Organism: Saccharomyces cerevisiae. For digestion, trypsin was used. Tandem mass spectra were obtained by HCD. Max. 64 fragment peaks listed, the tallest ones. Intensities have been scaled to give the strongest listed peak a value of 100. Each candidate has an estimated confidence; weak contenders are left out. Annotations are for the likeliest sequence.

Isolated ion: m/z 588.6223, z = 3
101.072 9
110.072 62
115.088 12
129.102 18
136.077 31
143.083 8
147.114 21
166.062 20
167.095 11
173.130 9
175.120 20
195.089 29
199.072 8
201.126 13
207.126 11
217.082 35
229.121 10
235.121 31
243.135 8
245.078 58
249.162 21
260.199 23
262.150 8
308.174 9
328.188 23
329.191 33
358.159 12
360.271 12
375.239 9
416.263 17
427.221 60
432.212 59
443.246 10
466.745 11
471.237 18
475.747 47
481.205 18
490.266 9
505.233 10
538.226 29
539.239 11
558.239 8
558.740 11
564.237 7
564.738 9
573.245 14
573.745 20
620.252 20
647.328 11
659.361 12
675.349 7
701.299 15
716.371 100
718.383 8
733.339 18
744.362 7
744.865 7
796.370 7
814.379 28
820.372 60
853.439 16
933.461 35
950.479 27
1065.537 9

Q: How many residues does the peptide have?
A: Residue count: 15.

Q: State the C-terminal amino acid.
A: R, that is, arginine.

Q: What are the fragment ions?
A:
  175.120 y1 +R
  416.263 y3 +IQ
  716.371 y6 +GQD
  853.439 y7 +H
  427.221 y7^2
  950.479 y8 +P
  475.747 y8^2
  744.362 y13^2
  471.237 b4
  814.379 b7 +LDD
  933.461 y8-17
  466.745 y8-18^2
  796.370 b7-18
  249.162 a2
  443.246 a4
  308.174 internal GHL
  481.205 internal HLDD
  101.072 Imm-Q
  110.072 Imm-H
  136.077 Imm-Y
  744.865 y13^2 iso1

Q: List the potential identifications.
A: {"LYGHLDDPHGQDIQR": 0.99}

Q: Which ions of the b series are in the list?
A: b4 and b7.